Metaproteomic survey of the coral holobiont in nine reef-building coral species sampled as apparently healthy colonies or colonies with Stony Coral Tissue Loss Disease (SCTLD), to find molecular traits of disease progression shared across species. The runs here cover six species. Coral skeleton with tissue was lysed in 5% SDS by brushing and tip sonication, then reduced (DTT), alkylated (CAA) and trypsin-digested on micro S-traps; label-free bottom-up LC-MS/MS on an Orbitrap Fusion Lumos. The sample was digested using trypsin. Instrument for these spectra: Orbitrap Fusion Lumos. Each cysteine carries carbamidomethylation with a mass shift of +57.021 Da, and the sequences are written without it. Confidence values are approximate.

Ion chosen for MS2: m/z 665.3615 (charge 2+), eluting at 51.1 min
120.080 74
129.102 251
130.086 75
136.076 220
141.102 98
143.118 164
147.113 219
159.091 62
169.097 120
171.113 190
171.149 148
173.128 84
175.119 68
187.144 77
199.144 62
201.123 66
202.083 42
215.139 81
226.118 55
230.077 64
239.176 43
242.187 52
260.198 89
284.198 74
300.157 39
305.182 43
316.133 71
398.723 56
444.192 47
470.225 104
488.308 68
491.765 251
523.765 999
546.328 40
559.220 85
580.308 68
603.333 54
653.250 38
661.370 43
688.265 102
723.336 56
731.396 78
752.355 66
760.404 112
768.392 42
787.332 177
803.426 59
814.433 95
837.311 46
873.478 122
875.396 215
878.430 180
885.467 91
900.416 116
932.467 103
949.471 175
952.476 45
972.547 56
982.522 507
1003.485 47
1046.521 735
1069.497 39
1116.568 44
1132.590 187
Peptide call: GLIPAM(ox)QDEVLK
Confidence: 99%
Chemical formula: C58H100N14O19S
Calculated monoisotopic mass: 1328.7010 Da
Mass error: +5.6 ppm
Share of listed intensity explained: 59%
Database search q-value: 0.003
Measured neutral mass: 1328.708 Da
Identified fragments: 129.102 = y1-H2O, 130.086 = y1-NH3, 143.118 = a2, 147.113 = y1, 171.113 = b2, 242.187 = y2-H2O, 260.198 = y2, 284.198 = b3, 316.133 = internal PAM(ox), 444.192 = internal PAM(ox)Q, 488.308 = y4, 491.765 = y9-CH4SO++, 523.765 = y9++, 559.220 = internal PAM(ox)QD, 580.308 = y10++, 603.333 = y5, 688.265 = internal PAM(ox)QDE, 731.396 = y6, 814.433 = y7-CH4SO, 878.430 = y7, 885.467 = y8-CH4SO, 949.471 = y8, 982.522 = y9-CH4SO, 1046.521 = y9